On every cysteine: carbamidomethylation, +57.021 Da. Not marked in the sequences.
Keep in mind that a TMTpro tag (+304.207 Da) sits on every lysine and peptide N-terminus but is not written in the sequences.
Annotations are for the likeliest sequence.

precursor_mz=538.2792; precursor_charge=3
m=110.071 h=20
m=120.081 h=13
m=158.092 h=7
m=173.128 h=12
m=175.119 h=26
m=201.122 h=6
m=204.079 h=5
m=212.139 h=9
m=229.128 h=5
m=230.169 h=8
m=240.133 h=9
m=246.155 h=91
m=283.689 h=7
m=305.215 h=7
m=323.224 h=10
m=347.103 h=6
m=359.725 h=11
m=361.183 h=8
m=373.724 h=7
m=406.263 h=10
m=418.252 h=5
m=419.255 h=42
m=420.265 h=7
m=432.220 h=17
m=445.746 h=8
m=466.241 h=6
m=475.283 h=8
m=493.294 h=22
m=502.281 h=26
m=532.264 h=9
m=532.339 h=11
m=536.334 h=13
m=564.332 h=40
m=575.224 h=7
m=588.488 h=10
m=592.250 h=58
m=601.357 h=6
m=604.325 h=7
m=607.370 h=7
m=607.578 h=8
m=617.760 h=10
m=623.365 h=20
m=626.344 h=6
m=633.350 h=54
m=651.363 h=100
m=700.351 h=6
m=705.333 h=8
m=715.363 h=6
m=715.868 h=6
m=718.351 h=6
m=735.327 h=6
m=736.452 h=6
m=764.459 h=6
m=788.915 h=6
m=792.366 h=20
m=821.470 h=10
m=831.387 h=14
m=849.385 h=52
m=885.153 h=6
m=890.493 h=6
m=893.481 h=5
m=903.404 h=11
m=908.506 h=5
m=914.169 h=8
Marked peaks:
158.092 → y1-NH3
173.128 → int. SI-CO
175.119 → y1
201.122 → int. SI
229.128 → y2-NH3
246.155 → y2
305.215 → cleaved tag
347.103 → int. CAD
361.183 → y3
406.263 → b1
432.220 → y4
475.283 → b2-H2O
493.294 → b2
536.334 → a3
564.332 → b3
575.224 → y5-NH3
592.250 → y5
623.365 → a4
633.350 → b4-H2O
651.363 → b4
705.333 → y6
792.366 → y7
821.470 → b6
849.385 → y8
890.493 → b7-H2O
908.506 → b7
Possible peptides:
  TSASIGSLCADAR | secure
Explained intensity: 63%; Backbone bonds with an ion: 12 of 12; Source protein: Myelin proteolipid protein (PLP1, P60201); Protein positions: 193-205; Taxon: Homo sapiens; Measured neutral mass: 1611.816 Da; Order not shown by the fragments: none

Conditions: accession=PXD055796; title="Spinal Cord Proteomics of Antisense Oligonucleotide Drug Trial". Organism(s): Homo sapiens. Sample details: run type: fraction series; material: spinal cord tissue; extract: high-pH reversed-phase peptide fraction; fraction: 54. The digest was prepared with trypsin. Fragmentation: HCD; instrument: Orbitrap Astral.